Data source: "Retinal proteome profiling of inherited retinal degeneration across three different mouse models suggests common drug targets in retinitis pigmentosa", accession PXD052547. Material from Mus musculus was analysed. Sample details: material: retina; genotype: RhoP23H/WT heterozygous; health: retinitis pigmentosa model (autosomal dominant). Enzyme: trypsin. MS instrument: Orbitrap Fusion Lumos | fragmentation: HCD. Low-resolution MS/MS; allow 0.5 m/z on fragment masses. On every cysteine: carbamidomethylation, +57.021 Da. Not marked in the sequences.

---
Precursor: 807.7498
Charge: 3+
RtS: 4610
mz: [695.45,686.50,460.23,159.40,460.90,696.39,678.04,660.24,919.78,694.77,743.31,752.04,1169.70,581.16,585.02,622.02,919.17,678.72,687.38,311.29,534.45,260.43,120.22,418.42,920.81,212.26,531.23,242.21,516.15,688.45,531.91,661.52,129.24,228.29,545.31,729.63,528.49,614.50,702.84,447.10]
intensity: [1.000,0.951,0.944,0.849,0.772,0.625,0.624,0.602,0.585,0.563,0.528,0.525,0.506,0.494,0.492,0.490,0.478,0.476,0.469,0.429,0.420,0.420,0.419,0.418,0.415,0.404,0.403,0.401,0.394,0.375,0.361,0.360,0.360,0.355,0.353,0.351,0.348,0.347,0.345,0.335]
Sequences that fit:
1) EKEFPFALVVQTLPGTCEDLK, probability 0.90
Modifications: only the fixed ones
Chemical formula: C110H173N25O34S
Calculated monoisotopic mass: 2420.2297 Da
Explained intensity: 23%
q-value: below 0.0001
Protein match: Alpha-2-macroglobulin-P (A2m, Q6GQT1)
Measured neutral mass: 2420.228 Da
Order not fixed by the main ion series: E1-F4, P5-V10, Q11-T12, P14-D19, L20-K21
Identified fragments: {"imm. F": 120.22, "y1-H2O": 129.24, "y2": 260.43, "b4": 534.45, "b10++": 581.16, "b12++": 695.45, "b13++": 752.04, "y8": 919.78, "y8 iso1": 920.81}